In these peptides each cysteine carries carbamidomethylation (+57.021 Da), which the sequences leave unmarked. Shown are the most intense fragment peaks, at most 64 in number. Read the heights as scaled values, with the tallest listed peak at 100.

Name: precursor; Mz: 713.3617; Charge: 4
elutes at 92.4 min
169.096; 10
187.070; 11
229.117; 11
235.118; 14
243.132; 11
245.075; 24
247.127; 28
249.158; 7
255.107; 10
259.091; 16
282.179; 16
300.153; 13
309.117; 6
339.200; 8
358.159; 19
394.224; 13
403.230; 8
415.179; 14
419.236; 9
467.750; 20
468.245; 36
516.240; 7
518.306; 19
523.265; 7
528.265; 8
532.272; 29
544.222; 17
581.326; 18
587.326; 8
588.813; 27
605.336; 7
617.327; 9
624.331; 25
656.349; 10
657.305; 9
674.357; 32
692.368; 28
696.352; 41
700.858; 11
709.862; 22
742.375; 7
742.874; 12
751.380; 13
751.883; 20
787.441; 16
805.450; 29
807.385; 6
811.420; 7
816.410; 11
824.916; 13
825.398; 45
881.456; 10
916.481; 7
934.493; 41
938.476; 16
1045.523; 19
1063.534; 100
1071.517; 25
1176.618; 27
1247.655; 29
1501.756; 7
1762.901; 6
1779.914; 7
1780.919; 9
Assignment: HPLAVSSLEELANGTFLPAIGEIDELD (0.99)
Modifications: none
Molecular formula: C127H200N30O44
Monoisotopic mass: 2849.4335 Da
Mass error: -5.5 ppm
Share of listed intensity explained: 80%
Bond coverage: 13 of 26
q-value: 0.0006
Peptide ends: one end was not made by the enzyme
Ions assigned: 1063.534 -> b10; 934.493 -> b9; 468.245 -> PAIGE internal; 674.357 -> b7-H2O; 805.450 -> b8; 532.272 -> b10++; 1247.655 -> b12; 247.127 -> y2; 692.368 -> b7; 1176.618 -> b11; 588.813 -> b11++; 1071.517 -> y10; 624.331 -> b12++; 245.075 -> DE internal; 709.862 -> b14++; 467.750 -> b9++; 751.883 -> b15-H2O++ iso1; 518.306 -> b5; 1045.523 -> b10-H2O; 358.159 -> y3-H2O; 581.326 -> PAIGEI internal; 282.179 -> PLA internal; 787.441 -> b8-H2O; 259.091 -> EE internal; 415.179 -> GEID internal; 235.118 -> b2; 751.380 -> b15-H2O++; 394.224 -> b8-H2O++; 300.153 -> IGE internal; 824.916 -> b16-H2O++; 243.132 -> LE internal; 187.070 -> GE internal; 229.117 -> y2-H2O; 700.858 -> b14-H2O++; 169.096 -> PA internal; 881.456 -> b17-H2O++; 1780.919 -> b17 iso1; 419.236 -> b4; 403.230 -> b8++; 339.200 -> PAIG internal; 587.326 -> b6-H2O; 1779.914 -> b17; 523.265 -> b10-H2O++; 605.336 -> b6; 1501.756 -> b15-H2O; 916.481 -> b9-H2O; 1762.901 -> b17-NH3

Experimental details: The proteins underwent trypsin digestion. These are HCD spectra acquired on Orbitrap Fusion Lumos.